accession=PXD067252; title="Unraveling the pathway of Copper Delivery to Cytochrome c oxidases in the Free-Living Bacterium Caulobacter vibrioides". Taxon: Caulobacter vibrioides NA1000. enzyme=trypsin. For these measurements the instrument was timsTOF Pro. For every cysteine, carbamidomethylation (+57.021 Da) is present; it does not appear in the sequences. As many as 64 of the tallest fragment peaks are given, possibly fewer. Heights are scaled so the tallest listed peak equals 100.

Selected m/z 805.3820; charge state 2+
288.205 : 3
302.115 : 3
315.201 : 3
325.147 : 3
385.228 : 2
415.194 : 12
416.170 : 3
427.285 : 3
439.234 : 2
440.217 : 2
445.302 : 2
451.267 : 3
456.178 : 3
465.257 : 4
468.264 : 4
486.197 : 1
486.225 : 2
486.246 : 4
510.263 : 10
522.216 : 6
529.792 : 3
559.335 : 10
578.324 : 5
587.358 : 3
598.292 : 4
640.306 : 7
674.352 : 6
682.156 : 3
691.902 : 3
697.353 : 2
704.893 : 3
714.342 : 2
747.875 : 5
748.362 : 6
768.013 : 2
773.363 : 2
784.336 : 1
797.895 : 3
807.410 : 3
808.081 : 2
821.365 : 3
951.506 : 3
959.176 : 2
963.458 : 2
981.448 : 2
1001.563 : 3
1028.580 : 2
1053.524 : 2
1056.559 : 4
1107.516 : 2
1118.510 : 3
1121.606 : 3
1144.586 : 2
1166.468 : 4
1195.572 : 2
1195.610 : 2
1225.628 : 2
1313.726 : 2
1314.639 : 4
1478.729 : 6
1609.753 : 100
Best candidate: DWIATAYDDDLRR (prob. 99%)
Modifications: none
Mass error: -2.4 ppm
Intensity explained: 19%
Organism: Caulobacter vibrioides
Measured neutral mass: 1608.749 Da
Residues the ladder does not order: A4-D8, L11-R13
Identified fragments: 302.12: b2, 415.19: b3, 427.29: y3-NH3, 559.34: y4, 598.29: y10^2+, 640.31: b6-H2O, 674.35: y5, 747.88: y12^2+, 1107.52: y9-NH3, 1166.47: b10, 1195.57: y10